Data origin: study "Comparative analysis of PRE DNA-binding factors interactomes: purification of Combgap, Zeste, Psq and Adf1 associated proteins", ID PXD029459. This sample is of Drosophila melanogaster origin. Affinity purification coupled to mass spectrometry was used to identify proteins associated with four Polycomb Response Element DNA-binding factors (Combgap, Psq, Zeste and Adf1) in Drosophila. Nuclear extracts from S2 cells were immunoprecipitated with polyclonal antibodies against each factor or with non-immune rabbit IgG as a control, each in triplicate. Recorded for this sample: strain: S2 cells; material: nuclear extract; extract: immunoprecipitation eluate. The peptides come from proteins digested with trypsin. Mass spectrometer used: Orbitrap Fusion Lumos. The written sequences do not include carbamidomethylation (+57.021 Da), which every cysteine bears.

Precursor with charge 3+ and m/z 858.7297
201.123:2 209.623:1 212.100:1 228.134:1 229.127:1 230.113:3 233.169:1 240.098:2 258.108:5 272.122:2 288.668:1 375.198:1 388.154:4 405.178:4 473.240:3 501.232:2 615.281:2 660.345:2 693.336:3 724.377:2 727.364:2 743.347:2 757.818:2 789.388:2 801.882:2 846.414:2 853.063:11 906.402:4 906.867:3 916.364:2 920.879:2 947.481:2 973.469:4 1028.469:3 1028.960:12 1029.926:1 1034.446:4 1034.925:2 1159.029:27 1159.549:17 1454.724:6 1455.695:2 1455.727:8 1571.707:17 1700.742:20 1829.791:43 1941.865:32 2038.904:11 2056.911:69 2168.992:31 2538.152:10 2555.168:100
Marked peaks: 693.336 y11(2+) | 1571.707 y13 +GE | 1700.742 y14 +E | 1829.791 y15 +E | 2056.911 y17 +NL | 1028.960 y17(2+) | 1159.029 y19(2+) +FI | 258.108 b2 +QE | 405.178 b3 +F | 906.402 y15-H2O(2+) | 2038.904 y17-H2O | 240.098 b2-H2O | 388.154 b3-NH3 | 501.232 b4-NH3 | 615.281 b5-NH3 | 727.364 b6-H2O | 230.113 a2 | 853.063 p-NH3(3+) | 228.134 int. IN
Plausible peptides:
1. QEFINLEEGEAEQFDREFTSR (probable, 90%)
Chemical formula: C111H164N30O41
Error: +0.1 ppm
Measured neutral mass: 2573.167 Da